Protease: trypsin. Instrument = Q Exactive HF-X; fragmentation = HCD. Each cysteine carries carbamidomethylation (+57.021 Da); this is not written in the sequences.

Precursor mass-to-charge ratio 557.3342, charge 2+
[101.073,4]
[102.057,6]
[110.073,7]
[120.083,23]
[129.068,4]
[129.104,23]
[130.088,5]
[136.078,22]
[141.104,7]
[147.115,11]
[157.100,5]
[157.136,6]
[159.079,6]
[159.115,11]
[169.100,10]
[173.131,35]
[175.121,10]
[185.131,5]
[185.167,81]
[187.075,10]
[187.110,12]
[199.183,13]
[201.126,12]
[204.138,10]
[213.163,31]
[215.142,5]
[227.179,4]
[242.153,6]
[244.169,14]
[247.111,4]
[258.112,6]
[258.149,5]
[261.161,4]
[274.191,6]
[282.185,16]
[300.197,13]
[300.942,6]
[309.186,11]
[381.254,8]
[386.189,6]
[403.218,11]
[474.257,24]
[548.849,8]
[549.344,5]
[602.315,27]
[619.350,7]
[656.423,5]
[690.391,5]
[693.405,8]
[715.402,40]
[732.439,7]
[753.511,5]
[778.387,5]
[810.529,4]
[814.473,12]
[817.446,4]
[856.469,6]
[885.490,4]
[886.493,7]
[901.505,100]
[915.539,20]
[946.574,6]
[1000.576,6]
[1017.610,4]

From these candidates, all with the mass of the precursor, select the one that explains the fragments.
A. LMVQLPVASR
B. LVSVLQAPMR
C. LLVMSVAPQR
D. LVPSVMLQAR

Answer: B (LVSVLQAPMR).

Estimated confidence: 99%
Annotated peaks:
mz,ion
175.12,y1
403.22,y3
474.26,y4
602.32,y5
715.40,y6
814.47,y7
901.51,y8
1000.58,y9
213.16,b2
300.20,b3
386.19,y3-NH3
282.19,b3-H2O
381.25,b4-H2O
185.17,a2
141.10,internal AP-CO
159.12,internal VS-CO
169.10,internal AP
187.11,internal VS
242.15,internal LQ
101.07,Imm-Q